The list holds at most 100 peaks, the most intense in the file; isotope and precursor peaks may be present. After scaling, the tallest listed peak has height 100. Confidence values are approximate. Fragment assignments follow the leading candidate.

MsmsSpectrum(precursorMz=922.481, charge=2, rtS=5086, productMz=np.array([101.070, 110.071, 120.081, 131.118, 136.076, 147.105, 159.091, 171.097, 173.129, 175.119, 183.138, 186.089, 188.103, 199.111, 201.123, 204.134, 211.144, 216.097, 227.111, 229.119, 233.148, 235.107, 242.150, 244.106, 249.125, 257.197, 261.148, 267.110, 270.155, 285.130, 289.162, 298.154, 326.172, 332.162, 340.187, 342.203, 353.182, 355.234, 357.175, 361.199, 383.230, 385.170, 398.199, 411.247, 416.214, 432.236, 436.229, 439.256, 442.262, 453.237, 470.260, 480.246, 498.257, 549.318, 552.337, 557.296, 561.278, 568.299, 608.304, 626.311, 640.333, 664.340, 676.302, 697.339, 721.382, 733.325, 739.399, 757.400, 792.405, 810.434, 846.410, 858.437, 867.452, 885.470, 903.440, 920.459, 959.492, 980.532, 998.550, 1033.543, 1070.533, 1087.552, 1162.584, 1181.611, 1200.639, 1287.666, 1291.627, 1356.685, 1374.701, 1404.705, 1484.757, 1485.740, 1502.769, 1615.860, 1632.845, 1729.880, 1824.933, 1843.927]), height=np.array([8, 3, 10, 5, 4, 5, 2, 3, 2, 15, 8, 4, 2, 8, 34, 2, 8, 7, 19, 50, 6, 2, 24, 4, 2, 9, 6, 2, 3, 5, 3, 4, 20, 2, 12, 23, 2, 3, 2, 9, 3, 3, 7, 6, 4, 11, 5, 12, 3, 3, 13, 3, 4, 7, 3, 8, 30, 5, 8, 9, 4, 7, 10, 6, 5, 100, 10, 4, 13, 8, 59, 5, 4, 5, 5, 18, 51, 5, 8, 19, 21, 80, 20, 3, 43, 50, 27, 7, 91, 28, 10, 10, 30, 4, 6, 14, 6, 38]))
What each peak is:
Q immonium: 101.070
W immonium: 159.091
y1: 175.119
internal QS-28: 188.103
a2: 201.123
internal QS: 216.097
b2: 229.119
internal LQ: 242.150
b3: 342.203
internal LLQ: 355.234
y2: 361.199
internal LQSS: 416.214
y3: 432.236
b4-17: 453.237
b4: 470.260
y8^2+: 480.246
b5: 557.296
y4: 561.278
b6-18: 626.311
y5: 676.302
y6: 733.325
b7-18: 739.399
b7: 757.400
y7: 846.410
b8-18: 867.452
b8: 885.470
y8: 959.492
b9-18: 980.532
b9: 998.550
y9-17: 1070.533
y9: 1087.552
y10: 1200.639
y11: 1287.666
y12-18: 1356.685
y12: 1374.701
y13-18: 1484.757
y13-17: 1485.740
y13: 1502.769
y14: 1615.860
Likeliest peptide: DLLQSSIQLIGDEAWR
Conf.: 99%
Mods: none
Chemical formula: C81H130N22O27
Cleavages seen: 14 of 15
Observed mass: 1842.947 Da
Residues whose order the peaks leave open: D1-L2
Further peaks fit a co-eluting peptide: IPEVLEELQQDLFNR, 2+, precursor 921.98. Ions: b2 211.144, y2 289.162, b3 340.187, y3 436.229, b4 439.256, y4 549.318, b5 552.337, y5 664.340, y6 792.405, y7 920.459, y8 1033.543, y9 1162.584, y10 1291.627, y11 1404.705, y14 1729.880

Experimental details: Protease: trypsin.